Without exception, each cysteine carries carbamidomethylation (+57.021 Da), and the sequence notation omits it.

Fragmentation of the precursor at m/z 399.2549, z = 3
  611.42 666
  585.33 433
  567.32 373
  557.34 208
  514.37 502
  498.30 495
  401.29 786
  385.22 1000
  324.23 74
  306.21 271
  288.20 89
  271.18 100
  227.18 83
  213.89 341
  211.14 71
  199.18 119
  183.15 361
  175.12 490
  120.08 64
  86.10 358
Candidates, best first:
1) NQTIKPIIIR - confident
Elemental formula: C54H98N16O14 | Monoisotopic mass: 1194.7448 Da | Precursor mass error: -1.6 ppm | Matched intensity: 72% | Cleavages seen: 5 of 9 | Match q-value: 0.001 | Organism: Dreissena polymorpha | Residues the ladder does not order: N1-K5
Labelled peaks:
  611.42 666 [y5]
  585.33 433 [b5]
  567.32 373 [b5-H2O]
  557.34 208 [a5]
  514.37 502 [y4]
  498.30 495 [unknown]
  401.29 786 [y3]
  385.22 1000 [unknown]
  324.23 74 [int(PII)]
  306.21 271 [y5(2+)]
  288.20 89 [y2]
  271.18 100 [y2-NH3]
  227.18 83 [int(II)]
  213.89 341 [unknown]
  211.14 71 [int(PI)]
  199.18 119 [int(II-CO)]
  183.15 361 [int(PI-CO)]
  175.12 490 [y1]
  120.08 64 [unknown]
  86.10 358 [imm(L/I)]

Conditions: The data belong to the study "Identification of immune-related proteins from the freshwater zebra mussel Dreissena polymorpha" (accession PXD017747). Sample origin: Dreissena polymorpha. Proteins were proteolysed with trypsin. Note that the instrument was Q Exactive HF.